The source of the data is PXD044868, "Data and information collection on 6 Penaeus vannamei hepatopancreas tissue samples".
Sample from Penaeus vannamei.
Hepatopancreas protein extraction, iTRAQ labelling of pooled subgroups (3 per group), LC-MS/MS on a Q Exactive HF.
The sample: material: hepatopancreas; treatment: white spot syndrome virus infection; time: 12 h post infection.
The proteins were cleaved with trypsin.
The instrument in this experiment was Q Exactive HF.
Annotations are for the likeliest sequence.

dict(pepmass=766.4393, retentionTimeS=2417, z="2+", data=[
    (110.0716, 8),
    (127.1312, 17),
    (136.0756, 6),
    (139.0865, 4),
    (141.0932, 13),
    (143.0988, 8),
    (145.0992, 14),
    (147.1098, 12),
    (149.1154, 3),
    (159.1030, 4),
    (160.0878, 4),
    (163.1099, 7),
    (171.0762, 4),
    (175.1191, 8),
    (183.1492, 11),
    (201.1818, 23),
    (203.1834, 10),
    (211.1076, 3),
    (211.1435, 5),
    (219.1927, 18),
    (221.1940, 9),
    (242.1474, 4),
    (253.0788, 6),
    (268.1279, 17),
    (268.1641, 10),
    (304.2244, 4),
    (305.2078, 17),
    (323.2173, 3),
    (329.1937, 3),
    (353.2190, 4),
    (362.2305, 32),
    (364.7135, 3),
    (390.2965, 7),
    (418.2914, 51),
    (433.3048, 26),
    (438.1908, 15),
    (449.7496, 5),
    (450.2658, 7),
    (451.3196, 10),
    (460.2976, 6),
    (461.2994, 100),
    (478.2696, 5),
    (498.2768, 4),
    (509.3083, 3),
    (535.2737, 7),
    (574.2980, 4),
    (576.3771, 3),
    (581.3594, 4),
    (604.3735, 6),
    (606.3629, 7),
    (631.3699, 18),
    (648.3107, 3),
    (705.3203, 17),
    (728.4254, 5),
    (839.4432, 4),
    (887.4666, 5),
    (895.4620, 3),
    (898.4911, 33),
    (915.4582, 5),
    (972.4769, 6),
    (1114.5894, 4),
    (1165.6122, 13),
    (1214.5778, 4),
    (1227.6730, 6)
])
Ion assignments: 451.3196 [y1], 1114.5894 [y6], 418.2914 [b1], 581.3594 [b2], 839.4432 [b4], 433.3048 [y1-H2O], 390.2965 [a1], 136.0756 [Imm-Y]
Top candidate: (itraq8)-IYEELEK(itraq8)
Confidence in the match: low
Next best: (itraq8)-IYEEIEK(itraq8) (very low)
Leucine and isoleucine cannot be told apart here.
Measured neutral mass: 1530.864 Da